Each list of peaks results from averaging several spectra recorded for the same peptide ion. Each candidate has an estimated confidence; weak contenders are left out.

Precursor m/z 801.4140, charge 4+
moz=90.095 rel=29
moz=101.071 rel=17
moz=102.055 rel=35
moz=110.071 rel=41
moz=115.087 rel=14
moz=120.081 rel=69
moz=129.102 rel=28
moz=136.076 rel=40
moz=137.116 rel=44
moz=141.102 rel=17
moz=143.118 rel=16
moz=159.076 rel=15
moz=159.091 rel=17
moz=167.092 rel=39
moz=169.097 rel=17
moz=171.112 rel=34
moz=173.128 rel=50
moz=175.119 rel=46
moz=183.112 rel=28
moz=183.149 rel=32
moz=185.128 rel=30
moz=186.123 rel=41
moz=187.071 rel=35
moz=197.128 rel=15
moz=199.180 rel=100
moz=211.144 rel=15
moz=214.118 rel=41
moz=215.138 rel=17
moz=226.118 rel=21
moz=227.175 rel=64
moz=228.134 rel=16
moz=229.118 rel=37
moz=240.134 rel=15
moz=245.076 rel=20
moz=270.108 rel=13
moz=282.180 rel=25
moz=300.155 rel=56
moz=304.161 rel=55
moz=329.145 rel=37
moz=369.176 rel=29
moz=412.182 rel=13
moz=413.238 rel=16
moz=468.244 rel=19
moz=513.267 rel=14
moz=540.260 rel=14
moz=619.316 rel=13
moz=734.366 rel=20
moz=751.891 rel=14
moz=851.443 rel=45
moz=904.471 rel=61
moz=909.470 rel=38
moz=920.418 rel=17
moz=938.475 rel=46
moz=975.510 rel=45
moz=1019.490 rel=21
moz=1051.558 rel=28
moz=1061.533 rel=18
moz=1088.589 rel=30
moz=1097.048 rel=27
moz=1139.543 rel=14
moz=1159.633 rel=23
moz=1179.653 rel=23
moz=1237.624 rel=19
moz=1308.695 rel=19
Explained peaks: 175.119 y1 +R, 540.260 y4 +AMY, 851.443 y7 +PTL, 938.475 y8 +S, 1051.558 y9 +L, 227.175 b2 +IL, 199.180 a2, 300.155 int. IGE, 413.238 int. LIGE, 102.055 imm(E), 110.071 imm(H), 120.081 imm(F), 136.076 imm(Y)
Leading candidate: ILIGEVTVVDESEPFAHEK(+58.01)LSPTLAMYR, probability 90%
Intensity explained: 31%
Bonds covered: 6 of 27

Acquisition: Sample source (organism): Escherichia coli. Fragmentation = HCD.